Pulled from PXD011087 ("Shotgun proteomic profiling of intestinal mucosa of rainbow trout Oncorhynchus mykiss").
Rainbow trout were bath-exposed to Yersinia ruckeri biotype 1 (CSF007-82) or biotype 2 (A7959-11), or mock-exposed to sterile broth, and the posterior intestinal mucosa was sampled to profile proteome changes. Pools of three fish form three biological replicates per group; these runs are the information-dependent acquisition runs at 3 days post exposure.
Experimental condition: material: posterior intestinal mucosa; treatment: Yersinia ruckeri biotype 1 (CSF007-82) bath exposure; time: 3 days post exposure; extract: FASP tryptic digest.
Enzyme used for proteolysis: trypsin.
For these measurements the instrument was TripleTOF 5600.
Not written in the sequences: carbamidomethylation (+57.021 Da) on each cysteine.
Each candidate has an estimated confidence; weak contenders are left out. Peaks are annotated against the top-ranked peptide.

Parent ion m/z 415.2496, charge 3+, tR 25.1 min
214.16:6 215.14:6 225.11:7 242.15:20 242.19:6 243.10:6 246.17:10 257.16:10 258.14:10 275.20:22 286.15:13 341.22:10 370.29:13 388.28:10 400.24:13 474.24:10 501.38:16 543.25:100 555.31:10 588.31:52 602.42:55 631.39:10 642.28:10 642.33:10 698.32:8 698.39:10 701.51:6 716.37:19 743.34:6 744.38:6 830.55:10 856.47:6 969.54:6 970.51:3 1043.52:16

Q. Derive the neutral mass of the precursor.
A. Taking the proton mass 1.00728 off the m/z and then multiplying by 3 gives 1242.727 Da.

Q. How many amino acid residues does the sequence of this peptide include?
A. A total of 10 residues.

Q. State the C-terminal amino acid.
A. That is lysine (K).

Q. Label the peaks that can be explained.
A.
215.14: int. TL
242.19: int. LK
275.20: y2
286.15: b2
501.38: y4
543.25: b4
602.42: y5
701.51: y6
830.55: y7
856.47: b7
969.54: b8

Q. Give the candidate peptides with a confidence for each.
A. REQEVTLLKK
Confidence: 99%